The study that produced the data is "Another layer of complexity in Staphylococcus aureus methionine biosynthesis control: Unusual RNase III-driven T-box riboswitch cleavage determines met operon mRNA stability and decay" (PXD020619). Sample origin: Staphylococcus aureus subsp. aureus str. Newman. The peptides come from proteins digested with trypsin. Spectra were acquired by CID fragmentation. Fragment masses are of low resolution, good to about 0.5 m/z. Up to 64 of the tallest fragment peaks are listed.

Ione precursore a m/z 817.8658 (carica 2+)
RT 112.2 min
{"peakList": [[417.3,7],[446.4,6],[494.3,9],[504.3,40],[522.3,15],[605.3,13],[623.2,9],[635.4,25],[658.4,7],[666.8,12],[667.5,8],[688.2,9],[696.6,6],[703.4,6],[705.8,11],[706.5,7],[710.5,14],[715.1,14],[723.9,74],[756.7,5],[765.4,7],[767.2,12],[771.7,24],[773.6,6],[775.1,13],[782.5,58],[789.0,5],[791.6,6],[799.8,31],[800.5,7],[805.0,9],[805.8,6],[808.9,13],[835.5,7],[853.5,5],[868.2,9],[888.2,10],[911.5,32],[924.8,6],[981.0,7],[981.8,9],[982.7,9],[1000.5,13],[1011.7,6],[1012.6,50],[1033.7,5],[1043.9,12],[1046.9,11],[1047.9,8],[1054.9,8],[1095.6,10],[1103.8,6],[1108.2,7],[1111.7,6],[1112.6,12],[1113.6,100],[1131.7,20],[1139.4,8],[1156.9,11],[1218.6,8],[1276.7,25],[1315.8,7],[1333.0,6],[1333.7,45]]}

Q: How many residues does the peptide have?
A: A total of 14 residues.

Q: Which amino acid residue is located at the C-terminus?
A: Arginine, R.

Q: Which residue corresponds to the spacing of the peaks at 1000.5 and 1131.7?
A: Difference 131.2, in line with methionine (M) (residue mass 131.0).

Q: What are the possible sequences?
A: {"GMIGYTTEFMSMTR[+10.0083]": "99%"}

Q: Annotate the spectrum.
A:
  417.3 y3
  494.3 a5
  504.3 y4 or b5-H2O
  522.3 b5
  605.3 b6-H2O
  635.4 y5
  658.4 y11-H2O++
  667.5 y11++
  706.5 b7-H2O
  715.1 y12-H2O++
  723.9 y12++
  765.4 y6-NH3
  782.5 y6
  808.9 precursor-H2O++
  835.5 b8-H2O
  853.5 b8
  911.5 y7
  1000.5 b9
  1012.6 y8
  1095.6 y9-H2O
  1113.6 y9
  1131.7 b10
  1218.6 b11
  1276.7 y10
  1315.8 y11-H2O
  1333.7 y11

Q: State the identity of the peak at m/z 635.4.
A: Peak m/z 635.4 -> y5: the last 5 residues (MSMTR), charge 1+.

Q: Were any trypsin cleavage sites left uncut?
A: There are none.

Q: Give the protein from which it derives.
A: Large ribosomal subunit assembly factor BipA (bipA, A0A0H3KC48), residues 450 to 463.

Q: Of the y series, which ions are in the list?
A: y3, y5, y6, y7, y8, y9, y10, y11 and y12.